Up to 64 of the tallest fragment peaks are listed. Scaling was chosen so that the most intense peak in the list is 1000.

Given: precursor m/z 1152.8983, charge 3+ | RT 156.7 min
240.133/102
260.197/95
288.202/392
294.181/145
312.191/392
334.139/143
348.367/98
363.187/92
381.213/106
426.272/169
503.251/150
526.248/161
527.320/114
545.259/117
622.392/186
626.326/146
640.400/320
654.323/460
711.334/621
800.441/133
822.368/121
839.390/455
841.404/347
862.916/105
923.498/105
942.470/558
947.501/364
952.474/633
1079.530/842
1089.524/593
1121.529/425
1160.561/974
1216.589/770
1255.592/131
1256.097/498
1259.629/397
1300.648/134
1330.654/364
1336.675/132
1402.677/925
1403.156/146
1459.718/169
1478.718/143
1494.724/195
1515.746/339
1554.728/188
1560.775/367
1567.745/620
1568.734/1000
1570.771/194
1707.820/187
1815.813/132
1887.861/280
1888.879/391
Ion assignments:
  363.187 y3+
  526.248 y4+
  711.334 y6+
  839.390 y7+
  952.474 y8+
  1089.524 y9+
  1160.561 y10+
  1259.629 y11+
  1330.654 y12+
  1459.718 y13+
  1560.775 y14+
  1707.820 y15+
  1255.592 y23++
  426.272 b4+
  527.320 b5+
  640.400 b6+
  800.441 b7+
  947.501 b8+
  1336.675 b11+
  1494.724 b13+
  822.368 y7-NH3+
  622.392 b6-H2O+
  312.191 b6-NH3++
  1300.648 b24-H2O++
Interpretation: KSPLTIC(+57.02)FPEYTGPSAFTEAVAHIQGQYESK
P(correct): 0.99
Mods: carbamidomethylation on C7; Calculated mass: 3455.6708 Da; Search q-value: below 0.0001; Source protein: Isoform Alpha-2 of Guanine nucleotide-binding protein G(o) subunit alpha (Gnao1, P18872-2); Position in protein: 281-311

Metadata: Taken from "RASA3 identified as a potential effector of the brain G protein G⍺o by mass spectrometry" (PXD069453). The biological material was derived from Mus musculus. Protein cleavage by trypsin. For these measurements the instrument was Q Exactive Plus.